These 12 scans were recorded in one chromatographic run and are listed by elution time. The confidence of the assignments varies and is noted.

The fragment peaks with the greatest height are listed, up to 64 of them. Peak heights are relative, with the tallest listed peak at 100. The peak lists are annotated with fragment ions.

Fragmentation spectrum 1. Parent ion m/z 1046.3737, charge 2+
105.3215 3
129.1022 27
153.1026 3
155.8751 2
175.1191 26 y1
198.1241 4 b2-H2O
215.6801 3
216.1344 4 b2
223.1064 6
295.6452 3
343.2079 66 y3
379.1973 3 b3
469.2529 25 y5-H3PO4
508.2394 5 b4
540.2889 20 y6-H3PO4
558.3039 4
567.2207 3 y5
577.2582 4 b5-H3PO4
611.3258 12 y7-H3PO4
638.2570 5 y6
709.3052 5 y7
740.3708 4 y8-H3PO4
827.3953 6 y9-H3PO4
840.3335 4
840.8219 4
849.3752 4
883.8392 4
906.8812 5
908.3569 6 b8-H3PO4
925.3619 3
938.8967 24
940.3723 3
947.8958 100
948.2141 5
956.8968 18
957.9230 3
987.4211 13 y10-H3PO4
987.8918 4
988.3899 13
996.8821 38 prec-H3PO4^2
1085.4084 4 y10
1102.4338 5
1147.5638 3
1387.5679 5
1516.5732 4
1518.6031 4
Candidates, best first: {"KSYES[+79.9663]SEDC[+57.0215]SEAAGS[+79.9663]PAR as its M+1 isotope": "possible", "KSYESS[+79.9663]EDC[+57.0215]SEAAGS[+79.9663]PAR as its M+1 isotope": "possible"}
Too few site-determining ions to place the modification firmly.
Protein: RNA demethylase ALKBH5 (ALKBH5, Q6P6C2)

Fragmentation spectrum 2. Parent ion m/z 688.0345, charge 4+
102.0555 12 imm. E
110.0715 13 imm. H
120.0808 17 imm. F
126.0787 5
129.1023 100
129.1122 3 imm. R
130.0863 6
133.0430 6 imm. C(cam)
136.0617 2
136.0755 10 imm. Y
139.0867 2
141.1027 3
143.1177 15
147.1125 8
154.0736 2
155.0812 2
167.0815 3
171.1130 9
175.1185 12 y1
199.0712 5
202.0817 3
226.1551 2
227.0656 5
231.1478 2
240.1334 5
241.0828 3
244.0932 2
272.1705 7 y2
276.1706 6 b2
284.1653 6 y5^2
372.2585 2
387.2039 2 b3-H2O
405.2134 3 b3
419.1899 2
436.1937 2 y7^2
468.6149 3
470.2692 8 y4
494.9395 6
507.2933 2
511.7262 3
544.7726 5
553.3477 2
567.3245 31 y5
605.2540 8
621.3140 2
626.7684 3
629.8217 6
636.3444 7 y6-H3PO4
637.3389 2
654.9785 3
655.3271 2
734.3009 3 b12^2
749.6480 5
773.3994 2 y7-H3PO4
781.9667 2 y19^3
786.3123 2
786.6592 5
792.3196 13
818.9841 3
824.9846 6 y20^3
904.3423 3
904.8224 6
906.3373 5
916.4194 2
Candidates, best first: {"FKEGTC[+57.0215]QRGDQC[+57.0215]C[+57.0215]YSHS[+79.9663]PPTPR as its M+1 isotope": "probable"}
Protein: tRNA (guanine(26)-N(2))-dimethyltransferase (TRMT1, Q9NXH9); Stretches of unproven order: F1-K2, G4-C12, C13-S15, H16-S17, P19-T20

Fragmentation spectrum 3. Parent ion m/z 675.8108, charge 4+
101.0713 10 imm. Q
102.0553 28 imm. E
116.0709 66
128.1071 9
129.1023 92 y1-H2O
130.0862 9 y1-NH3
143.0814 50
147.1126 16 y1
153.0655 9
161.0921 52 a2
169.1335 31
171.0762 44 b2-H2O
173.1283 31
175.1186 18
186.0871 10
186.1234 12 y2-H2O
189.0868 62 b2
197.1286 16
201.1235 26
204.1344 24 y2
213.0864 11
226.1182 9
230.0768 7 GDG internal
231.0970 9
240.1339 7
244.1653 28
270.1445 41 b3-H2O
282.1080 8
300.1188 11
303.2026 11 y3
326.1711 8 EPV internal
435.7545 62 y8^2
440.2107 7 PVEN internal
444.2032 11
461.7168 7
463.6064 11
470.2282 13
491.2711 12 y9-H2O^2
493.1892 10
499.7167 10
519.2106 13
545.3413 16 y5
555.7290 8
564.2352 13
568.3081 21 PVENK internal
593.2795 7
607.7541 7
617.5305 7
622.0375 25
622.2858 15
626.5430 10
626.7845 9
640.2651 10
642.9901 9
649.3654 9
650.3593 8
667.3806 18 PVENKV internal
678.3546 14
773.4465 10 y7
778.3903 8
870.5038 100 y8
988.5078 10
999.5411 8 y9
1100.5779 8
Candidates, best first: {"STVTGERQS[+79.9663]GDGQESTEPVENKVGK as its M+1 isotope": "possible", "STVTGERQSGDGQES[+79.9663]TEPVENKVGK as its M+1 isotope": "unlikely", "STVT[+79.9663]GERQSGDGQESTEPVENKVGK as its M+1 isotope": "unlikely"}
Too few site-determining ions to place the modification firmly.

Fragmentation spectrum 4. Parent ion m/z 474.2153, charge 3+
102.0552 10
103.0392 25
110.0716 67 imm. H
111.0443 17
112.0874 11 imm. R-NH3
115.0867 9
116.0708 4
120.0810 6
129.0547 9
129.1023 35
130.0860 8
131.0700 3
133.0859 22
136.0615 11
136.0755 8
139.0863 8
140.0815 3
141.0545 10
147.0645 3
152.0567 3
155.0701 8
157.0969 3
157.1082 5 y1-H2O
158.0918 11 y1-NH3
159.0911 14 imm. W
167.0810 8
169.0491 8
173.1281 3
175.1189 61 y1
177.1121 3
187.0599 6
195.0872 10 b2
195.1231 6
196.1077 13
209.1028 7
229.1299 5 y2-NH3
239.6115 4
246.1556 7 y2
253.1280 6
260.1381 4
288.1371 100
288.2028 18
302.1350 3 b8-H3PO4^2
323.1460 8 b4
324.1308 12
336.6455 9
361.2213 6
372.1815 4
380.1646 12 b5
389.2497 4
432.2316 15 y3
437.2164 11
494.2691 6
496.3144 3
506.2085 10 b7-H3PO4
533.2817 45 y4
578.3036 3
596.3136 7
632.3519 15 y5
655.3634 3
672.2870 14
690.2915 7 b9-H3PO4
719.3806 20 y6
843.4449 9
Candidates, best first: {"HGGAGGS[+79.9663]PSVTWAR as its M+1 isotope": "probable"}
Protein: BRD4-interacting chromatin-remodeling complex-associated protein (BICRA, Q9NZM4); Stretches of unproven order: H1-G2, G3-A4, G6-P8

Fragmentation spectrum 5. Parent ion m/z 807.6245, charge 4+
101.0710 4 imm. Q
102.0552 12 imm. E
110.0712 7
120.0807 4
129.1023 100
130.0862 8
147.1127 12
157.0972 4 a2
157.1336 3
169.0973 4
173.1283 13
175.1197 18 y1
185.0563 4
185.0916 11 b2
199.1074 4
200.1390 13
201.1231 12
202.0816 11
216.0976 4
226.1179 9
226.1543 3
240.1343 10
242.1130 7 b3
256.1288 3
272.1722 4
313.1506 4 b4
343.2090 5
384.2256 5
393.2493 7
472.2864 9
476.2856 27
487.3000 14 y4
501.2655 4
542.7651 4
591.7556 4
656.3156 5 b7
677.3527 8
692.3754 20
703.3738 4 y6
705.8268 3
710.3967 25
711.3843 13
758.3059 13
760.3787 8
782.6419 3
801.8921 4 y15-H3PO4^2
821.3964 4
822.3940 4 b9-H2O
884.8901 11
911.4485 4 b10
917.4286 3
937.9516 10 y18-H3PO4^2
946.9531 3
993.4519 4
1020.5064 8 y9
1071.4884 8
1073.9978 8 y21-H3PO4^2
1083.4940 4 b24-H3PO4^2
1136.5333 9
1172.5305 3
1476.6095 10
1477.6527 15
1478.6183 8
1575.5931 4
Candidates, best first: {"SPGALETPSAAGSQGNTAS[+79.9663]QGKEGPYSEPSKR as its M+1 isotope": "likely", "SPGALETPSAAGSQGNT[+79.9663]ASQGKEGPYSEPSKR as its M+1 isotope": "unlikely", "SPGALETPSAAGS[+79.9663]QGNTASQGKEGPYSEPSKR as its M+1 isotope": "unlikely"}
Too few site-determining ions to place the modification firmly.
Protein: PALM2-AKAP2 fusion protein (PALM2AKAP2, Q9Y2D5)

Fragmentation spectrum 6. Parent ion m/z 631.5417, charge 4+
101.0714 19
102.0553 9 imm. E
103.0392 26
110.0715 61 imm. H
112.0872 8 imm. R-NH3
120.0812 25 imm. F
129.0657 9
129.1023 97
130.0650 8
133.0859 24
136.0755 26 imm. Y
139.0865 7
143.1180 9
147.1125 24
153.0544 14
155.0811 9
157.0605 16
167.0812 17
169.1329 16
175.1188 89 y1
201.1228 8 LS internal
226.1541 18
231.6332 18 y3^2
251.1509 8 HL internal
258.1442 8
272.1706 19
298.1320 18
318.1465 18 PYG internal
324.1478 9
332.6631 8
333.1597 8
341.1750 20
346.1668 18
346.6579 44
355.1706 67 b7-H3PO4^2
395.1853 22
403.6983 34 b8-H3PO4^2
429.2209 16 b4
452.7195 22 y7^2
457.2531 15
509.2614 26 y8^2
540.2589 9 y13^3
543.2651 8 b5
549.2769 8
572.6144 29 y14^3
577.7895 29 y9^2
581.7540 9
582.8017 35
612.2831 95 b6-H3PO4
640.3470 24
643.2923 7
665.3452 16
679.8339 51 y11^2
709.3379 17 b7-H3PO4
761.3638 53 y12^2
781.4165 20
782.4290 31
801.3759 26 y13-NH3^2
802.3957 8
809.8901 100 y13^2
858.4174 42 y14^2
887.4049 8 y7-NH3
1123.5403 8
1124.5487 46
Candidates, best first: {"GNTRNS[+79.9663]PPPYGFHLSPEEMRR as its M+1 isotope": "confident"}
Protein: Rhomboid-related protein 4 (RHBDD1, Q8TEB9); Stretches of unproven order: G1-R4, S6-P7, G11-F12, S15-E18, M19-R20

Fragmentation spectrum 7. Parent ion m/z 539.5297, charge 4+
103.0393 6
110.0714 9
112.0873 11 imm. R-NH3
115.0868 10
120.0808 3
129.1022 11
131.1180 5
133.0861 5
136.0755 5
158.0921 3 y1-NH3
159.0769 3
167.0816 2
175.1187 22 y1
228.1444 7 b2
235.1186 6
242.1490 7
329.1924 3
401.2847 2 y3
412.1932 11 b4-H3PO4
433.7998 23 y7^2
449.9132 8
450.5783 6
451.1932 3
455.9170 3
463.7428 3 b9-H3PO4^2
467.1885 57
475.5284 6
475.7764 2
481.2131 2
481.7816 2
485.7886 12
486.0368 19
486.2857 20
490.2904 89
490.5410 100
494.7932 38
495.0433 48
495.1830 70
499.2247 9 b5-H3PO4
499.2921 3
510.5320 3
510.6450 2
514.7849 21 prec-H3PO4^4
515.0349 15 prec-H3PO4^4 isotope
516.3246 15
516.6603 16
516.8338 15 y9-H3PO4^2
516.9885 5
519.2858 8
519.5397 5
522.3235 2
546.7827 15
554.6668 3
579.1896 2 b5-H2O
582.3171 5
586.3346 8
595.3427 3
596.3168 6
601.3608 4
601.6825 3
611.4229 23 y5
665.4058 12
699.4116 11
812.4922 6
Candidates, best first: {"RAS[+79.9663]DSLSARPS[+79.9663]VRPLLLR as its M+1 isotope": "likely", "RASDS[+79.9663]LSARPS[+79.9663]VRPLLLR as its M+1 isotope": "unlikely"}
Too few site-determining ions to place the modification firmly.
Protein: Phospholipid-transporting ATPase IG (ATP11C, Q8NB49)

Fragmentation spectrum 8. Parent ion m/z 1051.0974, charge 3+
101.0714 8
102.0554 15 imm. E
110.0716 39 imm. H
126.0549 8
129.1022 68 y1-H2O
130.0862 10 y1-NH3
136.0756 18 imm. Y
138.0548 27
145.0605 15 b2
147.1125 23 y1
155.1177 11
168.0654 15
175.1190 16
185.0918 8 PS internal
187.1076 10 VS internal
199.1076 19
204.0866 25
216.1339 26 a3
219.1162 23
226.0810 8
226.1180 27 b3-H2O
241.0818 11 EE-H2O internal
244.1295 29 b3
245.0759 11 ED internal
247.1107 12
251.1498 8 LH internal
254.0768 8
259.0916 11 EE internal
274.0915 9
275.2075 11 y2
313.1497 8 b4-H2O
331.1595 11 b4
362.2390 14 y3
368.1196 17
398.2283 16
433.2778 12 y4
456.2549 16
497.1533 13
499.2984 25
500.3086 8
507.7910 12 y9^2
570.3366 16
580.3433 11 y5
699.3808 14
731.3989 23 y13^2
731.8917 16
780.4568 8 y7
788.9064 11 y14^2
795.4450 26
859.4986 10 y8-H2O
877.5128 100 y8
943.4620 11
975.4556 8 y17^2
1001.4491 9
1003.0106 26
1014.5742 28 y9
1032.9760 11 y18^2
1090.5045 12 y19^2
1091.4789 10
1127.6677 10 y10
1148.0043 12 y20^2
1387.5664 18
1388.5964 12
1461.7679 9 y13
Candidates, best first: {"SGVSS[+79.9663]DNEDDDDEEDGNYLHPSLFASKK as its M+1 isotope": "likely", "SGVS[+79.9663]SDNEDDDDEEDGNYLHPSLFASKK as its M+1 isotope": "unlikely"}
Too few site-determining ions to place the modification firmly.
Protein: Splicing factor, suppressor of white-apricot homolog (SFSWAP, Q12872)

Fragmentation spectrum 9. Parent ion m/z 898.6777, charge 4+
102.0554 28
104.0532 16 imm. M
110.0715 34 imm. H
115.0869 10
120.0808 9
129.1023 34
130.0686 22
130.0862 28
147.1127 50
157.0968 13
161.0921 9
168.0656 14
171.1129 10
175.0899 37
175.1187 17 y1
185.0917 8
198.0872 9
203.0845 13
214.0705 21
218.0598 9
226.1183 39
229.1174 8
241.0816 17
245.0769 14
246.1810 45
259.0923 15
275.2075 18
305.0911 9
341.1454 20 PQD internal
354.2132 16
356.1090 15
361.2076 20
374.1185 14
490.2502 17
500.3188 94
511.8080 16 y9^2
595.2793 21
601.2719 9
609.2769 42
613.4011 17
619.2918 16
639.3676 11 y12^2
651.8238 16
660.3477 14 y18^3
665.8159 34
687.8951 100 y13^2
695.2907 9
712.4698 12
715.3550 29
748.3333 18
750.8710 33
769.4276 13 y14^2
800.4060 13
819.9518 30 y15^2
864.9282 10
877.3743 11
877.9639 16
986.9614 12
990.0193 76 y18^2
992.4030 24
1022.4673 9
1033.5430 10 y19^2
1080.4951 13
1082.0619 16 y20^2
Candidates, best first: {"TS[+79.9663]SDSALHTSVM[+15.9949]NPSPQDTYPGPTPPSILPSRR as its M+2 isotope": "unlikely", "TSS[+79.9663]DSALHTSVM[+15.9949]NPSPQDTYPGPTPPSILPSRR as its M+2 isotope": "unlikely", "TSSDS[+79.9663]ALHTSVM[+15.9949]NPSPQDTYPGPTPPSILPSRR as its M+2 isotope": "unlikely", "TSSDSALHTS[+79.9663]VM[+15.9949]NPSPQDTYPGPTPPSILPSRR as its M+2 isotope": "unlikely"}
Too few site-determining ions to place the modification firmly.

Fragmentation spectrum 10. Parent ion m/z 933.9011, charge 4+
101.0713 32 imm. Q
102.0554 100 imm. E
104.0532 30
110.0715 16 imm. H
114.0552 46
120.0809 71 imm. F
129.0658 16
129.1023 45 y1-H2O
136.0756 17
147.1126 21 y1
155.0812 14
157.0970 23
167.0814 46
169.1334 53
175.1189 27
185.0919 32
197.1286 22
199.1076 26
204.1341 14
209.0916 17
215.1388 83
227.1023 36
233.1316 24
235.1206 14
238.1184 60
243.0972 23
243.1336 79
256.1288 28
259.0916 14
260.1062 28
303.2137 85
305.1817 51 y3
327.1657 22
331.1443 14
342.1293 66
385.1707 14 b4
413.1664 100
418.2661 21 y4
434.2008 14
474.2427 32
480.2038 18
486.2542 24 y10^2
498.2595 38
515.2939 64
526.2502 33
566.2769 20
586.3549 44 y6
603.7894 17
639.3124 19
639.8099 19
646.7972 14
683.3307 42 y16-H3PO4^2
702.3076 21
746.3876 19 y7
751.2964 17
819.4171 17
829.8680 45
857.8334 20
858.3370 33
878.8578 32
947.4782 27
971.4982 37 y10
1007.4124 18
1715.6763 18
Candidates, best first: {"AEPSAATQSHS[+79.9663]ISSSSFGAEPSAPGGGGS[+79.9663]PGAC[+57.0215]PALGTK as its M+2 isotope": "unlikely", "AEPSAAT[+79.9663]QSHSISSSSFGAEPSAPGGGGS[+79.9663]PGAC[+57.0215]PALGTK as its M+2 isotope": "unlikely", "AEPSAATQS[+79.9663]HSISSSSFGAEPSAPGGGGS[+79.9663]PGAC[+57.0215]PALGTK as its M+2 isotope": "unlikely", "AEPSAATQSHSIS[+79.9663]SSSFGAEPSAPGGGGS[+79.9663]PGAC[+57.0215]PALGTK as its M+2 isotope": "unlikely"}
Too few site-determining ions to place the modification firmly.

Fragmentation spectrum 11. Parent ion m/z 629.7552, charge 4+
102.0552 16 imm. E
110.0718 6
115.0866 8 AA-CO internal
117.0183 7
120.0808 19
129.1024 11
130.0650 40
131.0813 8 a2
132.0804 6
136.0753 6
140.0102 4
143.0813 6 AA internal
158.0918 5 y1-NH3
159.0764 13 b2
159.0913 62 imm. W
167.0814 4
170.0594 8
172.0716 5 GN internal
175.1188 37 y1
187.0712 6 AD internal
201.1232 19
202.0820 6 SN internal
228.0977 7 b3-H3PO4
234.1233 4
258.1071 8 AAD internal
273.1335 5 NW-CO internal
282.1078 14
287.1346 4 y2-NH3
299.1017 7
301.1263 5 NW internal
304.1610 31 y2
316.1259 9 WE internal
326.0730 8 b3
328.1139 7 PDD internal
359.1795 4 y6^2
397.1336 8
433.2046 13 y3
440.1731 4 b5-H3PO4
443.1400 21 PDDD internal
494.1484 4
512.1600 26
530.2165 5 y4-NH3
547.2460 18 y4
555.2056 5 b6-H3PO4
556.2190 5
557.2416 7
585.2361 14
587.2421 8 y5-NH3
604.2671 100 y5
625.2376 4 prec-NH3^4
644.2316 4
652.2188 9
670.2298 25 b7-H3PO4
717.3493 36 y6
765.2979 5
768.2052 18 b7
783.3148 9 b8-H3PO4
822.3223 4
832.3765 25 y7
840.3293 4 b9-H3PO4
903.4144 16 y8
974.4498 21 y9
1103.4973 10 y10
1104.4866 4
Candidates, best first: {"SAS[+79.9663]PDDDLGSSNWEAADLGNEER as its M+1 isotope": "probable"}
Protein: Small acidic protein (SMAP, O00193); Stretches of unproven order: S1-A2, P4-D7, L8-W13

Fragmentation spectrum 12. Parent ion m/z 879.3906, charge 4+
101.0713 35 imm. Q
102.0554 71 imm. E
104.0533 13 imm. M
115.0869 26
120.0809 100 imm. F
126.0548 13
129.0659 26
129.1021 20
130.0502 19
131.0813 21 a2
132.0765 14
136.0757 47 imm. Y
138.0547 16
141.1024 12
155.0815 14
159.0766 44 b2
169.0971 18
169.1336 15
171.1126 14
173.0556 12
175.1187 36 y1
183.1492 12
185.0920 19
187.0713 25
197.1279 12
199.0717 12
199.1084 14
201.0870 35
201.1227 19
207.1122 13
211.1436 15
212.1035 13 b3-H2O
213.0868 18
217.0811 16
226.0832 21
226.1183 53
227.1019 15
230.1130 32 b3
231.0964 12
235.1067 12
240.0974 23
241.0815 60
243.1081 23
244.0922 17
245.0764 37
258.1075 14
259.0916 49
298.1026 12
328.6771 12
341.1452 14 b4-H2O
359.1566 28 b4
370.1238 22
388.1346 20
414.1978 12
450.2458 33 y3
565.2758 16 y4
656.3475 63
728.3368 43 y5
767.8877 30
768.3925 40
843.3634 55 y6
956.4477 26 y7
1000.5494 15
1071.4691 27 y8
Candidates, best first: {"SAAEMYGSVTEHPS[+79.9663]PSPLLSSSFDLDYDFQR as its M+1 isotope": "unlikely", "SAAEMYGSVTEHPSPS[+79.9663]PLLSSSFDLDYDFQR as its M+1 isotope": "unlikely", "SAAEMYGS[+79.9663]VTEHPSPSPLLSSSFDLDYDFQR as its M+1 isotope": "unlikely", "SAAEMYGSVTEHPSPSPLLS[+79.9663]SSFDLDYDFQR as its M+1 isotope": "unlikely"}
Too few site-determining ions to place the modification firmly.

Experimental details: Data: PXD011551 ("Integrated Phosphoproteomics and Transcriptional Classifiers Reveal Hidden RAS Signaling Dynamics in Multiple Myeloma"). Sampled organism(s): Homo sapiens. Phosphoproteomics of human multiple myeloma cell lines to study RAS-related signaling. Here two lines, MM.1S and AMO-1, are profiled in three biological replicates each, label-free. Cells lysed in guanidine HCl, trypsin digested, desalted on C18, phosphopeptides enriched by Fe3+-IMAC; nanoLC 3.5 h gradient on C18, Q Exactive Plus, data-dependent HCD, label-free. Proteolytic enzyme: trypsin. How were the spectra acquired? On Q Exactive Plus, using HCD.